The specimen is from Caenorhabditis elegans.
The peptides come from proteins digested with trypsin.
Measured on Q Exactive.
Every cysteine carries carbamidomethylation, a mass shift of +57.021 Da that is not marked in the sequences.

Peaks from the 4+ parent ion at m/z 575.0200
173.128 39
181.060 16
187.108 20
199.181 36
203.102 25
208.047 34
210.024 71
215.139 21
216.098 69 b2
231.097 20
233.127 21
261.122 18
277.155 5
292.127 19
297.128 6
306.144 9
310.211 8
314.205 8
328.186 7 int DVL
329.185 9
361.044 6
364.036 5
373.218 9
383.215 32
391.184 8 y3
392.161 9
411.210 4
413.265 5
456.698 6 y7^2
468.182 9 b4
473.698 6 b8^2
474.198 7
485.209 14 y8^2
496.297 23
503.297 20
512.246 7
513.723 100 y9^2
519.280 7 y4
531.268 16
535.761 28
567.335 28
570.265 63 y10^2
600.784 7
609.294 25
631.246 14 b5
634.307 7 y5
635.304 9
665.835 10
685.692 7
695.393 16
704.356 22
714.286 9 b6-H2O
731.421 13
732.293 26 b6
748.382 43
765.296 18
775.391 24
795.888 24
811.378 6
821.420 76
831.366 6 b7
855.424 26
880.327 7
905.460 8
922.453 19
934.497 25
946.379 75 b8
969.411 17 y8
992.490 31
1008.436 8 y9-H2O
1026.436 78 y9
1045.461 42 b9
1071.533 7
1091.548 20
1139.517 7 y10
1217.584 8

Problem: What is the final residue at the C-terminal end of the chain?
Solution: Residue: lysine (K).

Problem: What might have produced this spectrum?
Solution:
#1 SQDHYTVDVLIGGYDDKEDK | high

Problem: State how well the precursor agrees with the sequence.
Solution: The computed m/z is 575.0197; the error is therefore +0.6 ppm.

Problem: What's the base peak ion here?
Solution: m/z 513.723 is y9^2: the last 9 residues (GGYDDKEDK), charge 2+.

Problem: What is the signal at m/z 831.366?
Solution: The peak at m/z 831.366 is b7: the first 7 residues (SQDHYTV), charge 1+.

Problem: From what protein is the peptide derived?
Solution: Proteasome subunit beta type-2 (pbs-4, P91477), residues 95 to 114.